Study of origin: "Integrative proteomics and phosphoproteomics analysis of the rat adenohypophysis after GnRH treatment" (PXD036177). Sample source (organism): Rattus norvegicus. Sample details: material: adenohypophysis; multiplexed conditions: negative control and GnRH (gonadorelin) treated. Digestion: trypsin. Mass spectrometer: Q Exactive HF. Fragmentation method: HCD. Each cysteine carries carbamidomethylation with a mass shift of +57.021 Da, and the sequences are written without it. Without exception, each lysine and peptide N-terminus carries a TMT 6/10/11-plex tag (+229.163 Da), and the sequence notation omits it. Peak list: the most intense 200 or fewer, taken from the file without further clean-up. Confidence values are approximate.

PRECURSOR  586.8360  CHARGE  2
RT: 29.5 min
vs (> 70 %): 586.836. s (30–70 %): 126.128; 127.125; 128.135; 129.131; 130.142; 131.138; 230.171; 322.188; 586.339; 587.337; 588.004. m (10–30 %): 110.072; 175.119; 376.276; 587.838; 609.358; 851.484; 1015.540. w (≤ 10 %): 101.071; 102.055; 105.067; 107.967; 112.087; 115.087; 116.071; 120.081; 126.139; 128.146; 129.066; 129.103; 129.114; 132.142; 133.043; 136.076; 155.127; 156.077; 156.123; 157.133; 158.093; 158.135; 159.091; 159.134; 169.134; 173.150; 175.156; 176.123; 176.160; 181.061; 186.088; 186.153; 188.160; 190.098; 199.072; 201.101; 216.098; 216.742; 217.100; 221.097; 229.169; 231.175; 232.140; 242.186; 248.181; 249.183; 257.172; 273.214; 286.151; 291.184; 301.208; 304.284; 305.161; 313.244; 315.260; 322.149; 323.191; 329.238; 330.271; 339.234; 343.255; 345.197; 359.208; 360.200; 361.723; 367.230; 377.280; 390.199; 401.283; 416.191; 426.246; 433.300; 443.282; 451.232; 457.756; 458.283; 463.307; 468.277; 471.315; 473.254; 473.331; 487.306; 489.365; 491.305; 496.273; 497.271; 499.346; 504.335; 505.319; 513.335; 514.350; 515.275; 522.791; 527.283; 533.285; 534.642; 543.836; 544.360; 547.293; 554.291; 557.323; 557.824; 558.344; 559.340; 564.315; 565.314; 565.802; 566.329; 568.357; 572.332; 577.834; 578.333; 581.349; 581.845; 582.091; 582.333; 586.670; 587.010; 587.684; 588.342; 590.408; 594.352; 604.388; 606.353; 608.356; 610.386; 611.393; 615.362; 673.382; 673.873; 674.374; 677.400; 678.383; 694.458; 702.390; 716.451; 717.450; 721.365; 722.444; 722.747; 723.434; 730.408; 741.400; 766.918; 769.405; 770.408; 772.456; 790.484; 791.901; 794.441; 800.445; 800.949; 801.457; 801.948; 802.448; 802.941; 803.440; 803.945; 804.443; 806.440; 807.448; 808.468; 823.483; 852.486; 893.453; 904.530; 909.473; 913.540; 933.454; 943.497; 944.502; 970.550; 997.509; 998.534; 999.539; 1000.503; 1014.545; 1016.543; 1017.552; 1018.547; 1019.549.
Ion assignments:
y1	175.119
y2	322.188
y3	451.232
y4	564.315
y5	677.400
y6	806.440
b1	367.230
b2	496.273
b3	609.358
b4	722.444
b4(2+)	361.723
b5	851.484
b5(2+)	426.246
y1-17	158.093
y2-17	305.161
y4-17	547.293
a1	339.234
a2	468.277
precursor-18(2+)	577.834
precursor(2+)	586.836
imm(E)	102.055
imm(H)	110.072
imm(R-17)	112.087
imm(F)	120.081
imm(R)	129.114
whole tag	230.171
reporter	126.128
reporter	127.125
reporter	128.135
reporter	129.131
reporter	130.142
reporter	131.138
reporter iso1	132.142
y1 iso1	176.123
whole tag iso1	231.175
y2 iso1	323.191
y4 iso1	565.314
precursor-18(2+) iso1	578.333
precursor(2+) iso1	587.337
precursor(2+) iso2	587.838
precursor(2+) iso3	588.342
y6 iso1	807.448
b5 iso1	852.486
What it could be:
- HELIEFR - 99%
Calculated monoisotopic mass: 1171.6552 Da; Precursor mass error: +1.9 ppm; Matched intensity: 58%; Backbone bonds with an ion: 6 of 6; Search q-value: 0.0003; Organism: Rattus norvegicus; Order not shown by the fragments: none